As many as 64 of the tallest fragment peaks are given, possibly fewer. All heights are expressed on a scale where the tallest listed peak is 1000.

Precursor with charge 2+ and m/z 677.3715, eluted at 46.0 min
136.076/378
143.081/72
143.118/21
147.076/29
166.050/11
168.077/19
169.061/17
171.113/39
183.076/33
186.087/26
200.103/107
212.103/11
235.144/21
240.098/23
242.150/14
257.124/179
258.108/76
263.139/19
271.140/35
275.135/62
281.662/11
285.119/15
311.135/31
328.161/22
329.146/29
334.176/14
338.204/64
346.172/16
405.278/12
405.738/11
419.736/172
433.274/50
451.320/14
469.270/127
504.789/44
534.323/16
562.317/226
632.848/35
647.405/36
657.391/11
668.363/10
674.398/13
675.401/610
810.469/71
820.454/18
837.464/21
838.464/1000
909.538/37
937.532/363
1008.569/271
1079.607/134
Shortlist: {"(+304.21)-QELYVAAQGA": "firm"}
Mods: a TMTpro tag on the N-terminus; Calculated mass: 1352.7261 Da; Mass error: +1.8 ppm; Source protein: Agrin (Agrn, A2ASQ1); Residues: 635-644; Taxon: Mus musculus; Observed mass: 1352.728 Da; Termini: one end was not made by the enzyme; Order not fixed by the main ion series: G9-A10
Annotation:
136.08  immonium Y
143.08  internal AA
143.12  internal VA-CO
147.08  y2
171.11  internal VA
186.09  internal QG
200.10  internal AQ
235.14  internal YV-CO
242.15  internal VAA
257.12  y3-H2O
258.11  y3-NH3
263.14  internal YV
271.14  internal AAQ
275.14  y3
328.16  y4-H2O
329.15  y4-NH3
334.18  internal YVA
346.17  y4
405.28  a1
433.27  b1
534.32  a2
562.32  b2
647.41  a3
657.39  b3-H2O
668.36  prec-H2O 2+
675.40  b3
810.47  a4
820.45  b4-H2O
838.46  b4
909.54  a5
937.53  b5
1008.57  b6
1079.61  b7

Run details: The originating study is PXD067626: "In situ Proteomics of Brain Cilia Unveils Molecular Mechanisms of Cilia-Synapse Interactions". Organism(s): Mus musculus. Conditions of this sample: extract: streptavidin-enriched biotinylated proteins; fraction: fraction 4. The proteins had been digested by trypsin. Fragmentation type: HCD.